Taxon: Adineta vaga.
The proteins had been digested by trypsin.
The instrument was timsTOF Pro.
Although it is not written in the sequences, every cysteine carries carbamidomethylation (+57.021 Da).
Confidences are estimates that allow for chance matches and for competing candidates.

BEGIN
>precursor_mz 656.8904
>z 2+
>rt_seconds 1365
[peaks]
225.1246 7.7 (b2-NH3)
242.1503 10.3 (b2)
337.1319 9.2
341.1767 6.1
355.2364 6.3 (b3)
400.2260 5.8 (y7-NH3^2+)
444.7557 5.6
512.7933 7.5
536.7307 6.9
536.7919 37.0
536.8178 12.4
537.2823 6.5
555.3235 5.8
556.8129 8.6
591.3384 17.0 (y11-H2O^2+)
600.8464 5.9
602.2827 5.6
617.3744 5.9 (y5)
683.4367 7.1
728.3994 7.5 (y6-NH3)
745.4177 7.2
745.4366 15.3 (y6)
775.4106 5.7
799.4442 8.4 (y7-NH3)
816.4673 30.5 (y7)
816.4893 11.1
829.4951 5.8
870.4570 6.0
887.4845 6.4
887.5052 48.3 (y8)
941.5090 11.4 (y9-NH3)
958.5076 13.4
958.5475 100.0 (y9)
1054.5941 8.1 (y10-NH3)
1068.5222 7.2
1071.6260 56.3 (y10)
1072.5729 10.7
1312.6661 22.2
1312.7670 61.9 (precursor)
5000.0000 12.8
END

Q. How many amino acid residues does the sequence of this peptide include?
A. Length: 12 residues.

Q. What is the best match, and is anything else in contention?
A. IQIAAAQSNLKR - high

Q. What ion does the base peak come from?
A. m/z 958.5475 is labelled y9, which refers to the last 9 residues (AAAQSNLKR), charge 1+.

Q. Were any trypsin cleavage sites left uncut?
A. The missed-cleavage count is 1, with no cut after K11.

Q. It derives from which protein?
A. Aldehyde dehydrogenase domain-containing protein (EDS130_LOCUS17248, A0A814K6X6, Adineta ricciae), residues 250 to 261; it is shared, with other genes numbering 9.